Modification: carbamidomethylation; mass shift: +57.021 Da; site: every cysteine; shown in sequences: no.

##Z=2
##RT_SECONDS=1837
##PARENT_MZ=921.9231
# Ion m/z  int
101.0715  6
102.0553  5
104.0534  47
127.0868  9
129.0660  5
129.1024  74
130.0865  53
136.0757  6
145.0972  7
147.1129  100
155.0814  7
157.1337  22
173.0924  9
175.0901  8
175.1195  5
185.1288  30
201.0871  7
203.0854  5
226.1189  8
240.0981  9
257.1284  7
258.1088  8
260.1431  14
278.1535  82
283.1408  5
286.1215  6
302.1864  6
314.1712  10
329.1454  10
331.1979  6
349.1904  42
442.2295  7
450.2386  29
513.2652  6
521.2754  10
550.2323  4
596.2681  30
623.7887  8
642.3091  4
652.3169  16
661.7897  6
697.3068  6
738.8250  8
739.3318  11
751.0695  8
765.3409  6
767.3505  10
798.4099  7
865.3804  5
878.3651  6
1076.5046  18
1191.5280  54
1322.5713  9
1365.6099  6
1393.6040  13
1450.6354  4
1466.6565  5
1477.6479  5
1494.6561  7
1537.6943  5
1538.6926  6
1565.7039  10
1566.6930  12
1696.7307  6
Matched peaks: 147.1129 [y1]; 278.1535 [y2]; 349.1904 [y3]; 450.2386 [y4]; 521.2754 [y5]; 652.3169 [y6]; 767.3505 [y7]; 765.3409 [y13(2+)]; 865.3804 [y15(2+)]; 185.1288 [b2]; 314.1712 [b3]; 442.2295 [b4]; 513.2652 [b5]; 642.3091 [b6]; 798.4099 [b7]; 1076.5046 [b9]; 1191.5280 [b10]; 596.2681 [b10(2+)]; 1322.5713 [b11]; 661.7897 [b11(2+)]; 1393.6040 [b12]; 697.3068 [b12(2+)]; 1494.6561 [b13]; 1565.7039 [b14]; 1696.7307 [b15]; 129.1024 [y1-H2O]; 130.0865 [y1-NH3]; 260.1431 [y2-H2O]; 738.8250 [b13-H2O(2+)]; 157.1337 [a2]; 1365.6099 [a12]; 1466.6565 [a13]; 1537.6943 [a14]; 145.0972 [internal AT-CO]; 155.0814 [internal AT-H2O]; 173.0924 [internal AT]; 175.0901 [internal MA-CO]; 201.0871 [internal AE]; 203.0854 [internal MA]; 240.0981 [internal EQ-H2O]; 258.1088 [internal EQ]; 329.1454 [internal AEQ]; 101.0715 [immonium Q]; 102.0553 [immonium E]; 104.0534 [immonium M]; 136.0757 [immonium Y]; 739.3318 [b13-H2O(2+) 13C]; 1538.6926 [a14 13C]
Peptide call: LAEQAERYDDMATAMK - 0.99
Molecular formula: C76H123N21O28S2
Cleavages seen: 14 of 15
Order taken from the database: Y8-D9

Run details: The biological material was derived from Macrostomum lignano. The study identifies the proteins behind temporary adhesion in the flatworm Macrostomum lignano. Adhesive footprints from intact and tail-amputated worms, deglycosylated tail tissue, and lectin PNA pull-downs with blocked-lectin controls were analysed by LC-MS/MS after digestion with different proteases. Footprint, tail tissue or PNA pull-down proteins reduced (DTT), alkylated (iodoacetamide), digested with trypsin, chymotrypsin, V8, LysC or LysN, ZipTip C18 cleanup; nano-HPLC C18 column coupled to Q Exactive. Conditions of this sample: strain: DV1. The digestion used trypsin. Setup: Q Exactive, HCD.